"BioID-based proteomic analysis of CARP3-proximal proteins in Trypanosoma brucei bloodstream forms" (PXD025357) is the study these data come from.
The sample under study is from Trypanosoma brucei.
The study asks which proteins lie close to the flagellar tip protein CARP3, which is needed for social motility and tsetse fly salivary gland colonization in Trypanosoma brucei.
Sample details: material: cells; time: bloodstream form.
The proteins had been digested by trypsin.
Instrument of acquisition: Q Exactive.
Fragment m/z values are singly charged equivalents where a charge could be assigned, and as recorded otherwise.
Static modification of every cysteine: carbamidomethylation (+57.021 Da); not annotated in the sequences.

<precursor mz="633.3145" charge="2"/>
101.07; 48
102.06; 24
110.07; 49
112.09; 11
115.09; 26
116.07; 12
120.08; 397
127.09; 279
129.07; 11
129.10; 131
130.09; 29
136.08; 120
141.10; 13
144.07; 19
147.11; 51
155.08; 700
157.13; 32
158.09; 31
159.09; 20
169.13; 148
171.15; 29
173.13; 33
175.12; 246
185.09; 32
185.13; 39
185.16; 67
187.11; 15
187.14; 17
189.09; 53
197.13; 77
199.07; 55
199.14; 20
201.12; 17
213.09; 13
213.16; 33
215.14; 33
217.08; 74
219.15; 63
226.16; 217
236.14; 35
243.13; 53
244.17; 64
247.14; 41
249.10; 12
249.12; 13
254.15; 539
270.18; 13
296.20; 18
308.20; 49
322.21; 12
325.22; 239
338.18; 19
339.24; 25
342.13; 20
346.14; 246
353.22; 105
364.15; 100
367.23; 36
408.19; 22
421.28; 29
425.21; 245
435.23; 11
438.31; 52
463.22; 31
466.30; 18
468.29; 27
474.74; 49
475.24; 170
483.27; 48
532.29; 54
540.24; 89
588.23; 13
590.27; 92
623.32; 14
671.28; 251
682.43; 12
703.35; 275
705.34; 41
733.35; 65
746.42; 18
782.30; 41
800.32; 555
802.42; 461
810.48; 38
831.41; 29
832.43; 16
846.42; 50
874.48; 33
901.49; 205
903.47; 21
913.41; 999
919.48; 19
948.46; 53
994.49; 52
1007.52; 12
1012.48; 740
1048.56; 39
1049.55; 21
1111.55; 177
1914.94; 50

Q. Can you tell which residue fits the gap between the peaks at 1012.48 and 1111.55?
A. It works out to 99.07, which fits valine (V) (residue mass 99.07).

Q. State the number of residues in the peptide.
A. A total of 11 residues.

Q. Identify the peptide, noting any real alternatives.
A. GPVVLEMDSYR (high, 99%)

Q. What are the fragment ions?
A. 102.06: immonium E, 112.09: immonium R-NH3, 127.09: a(2), 136.08: immonium Y, 155.08: b(2), 158.09: y(1)-NH3, 169.13: int. PV-CO, 171.15: int. VV-CO, 175.12: y(1), 185.16: int. VL-CO, 197.13: int. PV, 199.14: int. VV, 213.16: int. VL, 215.14: int. LE-CO, 226.16: a(3), 236.14: b(3)-H2O, 243.13: int. LE, 254.15: b(3), 296.20: int. PVV, 325.22: a(4), 338.18: y(2), 353.22: b(4), 408.19: y(3)-NH3, 425.21: y(3), 438.31: a(5), 466.30: b(5), 540.24: y(4), 671.28: y(5), 800.32: y(6), 913.41: y(7), 1012.48: y(8), 1111.55: y(9)

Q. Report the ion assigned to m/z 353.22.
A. m/z 353.22: b(4), the first 4 residues (GPVV), charge 1+.